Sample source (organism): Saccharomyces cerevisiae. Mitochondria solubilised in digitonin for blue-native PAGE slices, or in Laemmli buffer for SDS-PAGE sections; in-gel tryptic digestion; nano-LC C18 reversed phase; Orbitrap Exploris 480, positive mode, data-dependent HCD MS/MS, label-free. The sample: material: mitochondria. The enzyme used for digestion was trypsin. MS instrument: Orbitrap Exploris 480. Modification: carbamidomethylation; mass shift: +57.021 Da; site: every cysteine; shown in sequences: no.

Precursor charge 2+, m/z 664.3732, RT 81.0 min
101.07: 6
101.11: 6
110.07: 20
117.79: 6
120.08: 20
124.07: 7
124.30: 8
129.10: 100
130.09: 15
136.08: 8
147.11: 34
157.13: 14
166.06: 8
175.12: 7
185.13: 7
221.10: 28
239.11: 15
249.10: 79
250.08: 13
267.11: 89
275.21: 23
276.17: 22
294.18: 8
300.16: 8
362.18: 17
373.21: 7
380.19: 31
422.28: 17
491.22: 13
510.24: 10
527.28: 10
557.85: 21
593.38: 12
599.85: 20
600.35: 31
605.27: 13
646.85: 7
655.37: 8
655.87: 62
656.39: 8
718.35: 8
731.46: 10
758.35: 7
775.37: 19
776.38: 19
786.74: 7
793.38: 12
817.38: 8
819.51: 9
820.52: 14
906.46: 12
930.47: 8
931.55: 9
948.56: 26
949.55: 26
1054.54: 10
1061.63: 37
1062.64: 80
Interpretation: EHLENLGIFKK - confident
Modified residues: none; Elemental formula: C61H98N16O17; Calculated monoisotopic mass: 1326.7296 Da; Explained intensity: 65%; Species: Saccharomyces cerevisiae; Stretches of unproven order: N5-G7
Ions assigned:
101.11,immonium K
110.07,immonium H
120.08,immonium F
129.10,y1-H2O
130.09,y1-NH3
147.11,y1
239.11,a2
249.10,b2-H2O
267.11,b2
275.21,y2
276.17,internal FK
362.18,b3-H2O
380.19,b3
422.28,y3
491.22,b4-H2O
599.85,y10^2
605.27,b5-H2O
655.37,parent-H2O^2
655.87,parent-NH3^2
718.35,b6-H2O
775.37,b7-H2O
793.38,b7
819.51,y7
906.46,b8
948.56,y8
949.55,y8 M+1
1061.63,y9